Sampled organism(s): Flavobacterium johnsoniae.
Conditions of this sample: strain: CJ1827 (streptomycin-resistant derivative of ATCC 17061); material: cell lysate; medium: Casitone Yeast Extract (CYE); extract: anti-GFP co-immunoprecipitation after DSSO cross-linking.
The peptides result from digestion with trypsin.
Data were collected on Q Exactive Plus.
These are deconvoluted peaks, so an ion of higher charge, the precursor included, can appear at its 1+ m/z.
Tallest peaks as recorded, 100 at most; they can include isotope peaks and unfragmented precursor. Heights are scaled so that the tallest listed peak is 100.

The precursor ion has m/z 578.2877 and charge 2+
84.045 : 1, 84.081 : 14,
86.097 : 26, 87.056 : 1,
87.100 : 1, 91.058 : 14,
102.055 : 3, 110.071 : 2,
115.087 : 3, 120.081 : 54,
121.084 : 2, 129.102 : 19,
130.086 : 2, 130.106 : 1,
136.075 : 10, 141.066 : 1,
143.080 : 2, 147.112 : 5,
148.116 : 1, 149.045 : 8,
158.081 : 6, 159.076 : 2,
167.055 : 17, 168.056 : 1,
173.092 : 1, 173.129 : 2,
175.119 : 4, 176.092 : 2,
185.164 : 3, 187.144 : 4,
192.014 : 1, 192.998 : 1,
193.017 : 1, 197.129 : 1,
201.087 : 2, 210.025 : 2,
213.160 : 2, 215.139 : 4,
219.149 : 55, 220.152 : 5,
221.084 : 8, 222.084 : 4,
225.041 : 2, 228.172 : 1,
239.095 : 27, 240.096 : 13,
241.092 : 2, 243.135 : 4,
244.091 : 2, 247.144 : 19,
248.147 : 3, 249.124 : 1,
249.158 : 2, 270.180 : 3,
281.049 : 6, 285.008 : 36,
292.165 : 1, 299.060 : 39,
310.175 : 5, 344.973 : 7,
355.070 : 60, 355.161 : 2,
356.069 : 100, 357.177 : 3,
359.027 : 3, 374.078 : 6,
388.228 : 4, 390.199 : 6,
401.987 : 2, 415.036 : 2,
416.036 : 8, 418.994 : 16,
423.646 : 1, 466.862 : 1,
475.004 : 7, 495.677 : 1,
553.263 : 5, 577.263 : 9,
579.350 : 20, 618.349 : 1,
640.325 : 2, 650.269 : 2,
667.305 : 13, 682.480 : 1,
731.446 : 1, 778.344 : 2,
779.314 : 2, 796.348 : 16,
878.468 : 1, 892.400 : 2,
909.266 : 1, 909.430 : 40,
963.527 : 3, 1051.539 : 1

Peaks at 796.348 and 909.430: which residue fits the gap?
Observed difference: 113.082. Matching residue: leucine or isoleucine (L/I). Residue mass: 113.084.

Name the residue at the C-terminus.
K = lysine.

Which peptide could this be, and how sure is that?
FVIENYNEK, probability 99%

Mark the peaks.
imm(E-18) at 84.045, imm(K-17) at 84.081, imm(L/I) at 86.097, imm(N) at 87.056, imm(L/I) isotope at 87.100, imm(E) at 102.055, imm(F) at 120.081, imm(F) isotope at 121.084, y1-18 at 129.102, y1-17 at 130.086, y1-18 isotope at 130.106, imm(Y) at 136.075, y1 at 147.112, y1 isotope at 148.116, a2 at 219.149, a2 isotope at 220.152, b2 at 247.144, b2 isotope at 248.147, internal IEN at 357.177, y3 at 390.199, y4 at 553.263, y5-17 at 650.269, y5 at 667.305, y6-18 at 778.344, y6-17 at 779.314, y6 at 796.348, y7-17 at 892.400, y7 at 909.430

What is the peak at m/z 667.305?
What appears at m/z 667.305 is y5, namely the last 5 residues (NYNEK), charge 1+.